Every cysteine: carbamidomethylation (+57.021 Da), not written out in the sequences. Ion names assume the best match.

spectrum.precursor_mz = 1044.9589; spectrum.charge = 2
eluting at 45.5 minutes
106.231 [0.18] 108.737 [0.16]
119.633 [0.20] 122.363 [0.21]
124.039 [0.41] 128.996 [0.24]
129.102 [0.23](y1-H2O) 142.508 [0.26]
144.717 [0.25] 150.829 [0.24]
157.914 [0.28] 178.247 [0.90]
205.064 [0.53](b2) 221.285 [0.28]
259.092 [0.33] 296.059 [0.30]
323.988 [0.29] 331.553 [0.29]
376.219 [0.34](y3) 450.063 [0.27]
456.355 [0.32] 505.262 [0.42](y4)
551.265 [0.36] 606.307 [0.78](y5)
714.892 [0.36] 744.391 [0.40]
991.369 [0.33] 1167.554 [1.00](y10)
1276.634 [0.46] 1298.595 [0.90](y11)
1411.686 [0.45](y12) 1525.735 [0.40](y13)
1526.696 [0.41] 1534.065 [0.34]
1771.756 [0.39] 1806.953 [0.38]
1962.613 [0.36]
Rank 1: GM(+15.99)EETNLMDGFEITETQK
Conf.: 0.45
Alternatives: GM(+15.99)EETNLMDGFELTETQK, 0.45
The sequence fits with Ile and with Leu.
Measured neutral mass: 2087.903 Da

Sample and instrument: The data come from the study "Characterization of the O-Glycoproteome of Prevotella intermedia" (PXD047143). Organism: Prevotella intermedia ATCC 25611 = DSM 20706. Conditions of this sample: strain: ATCC 25611. enzyme=trypsin. The experiment used Orbitrap Fusion Lumos as its mass spectrometer.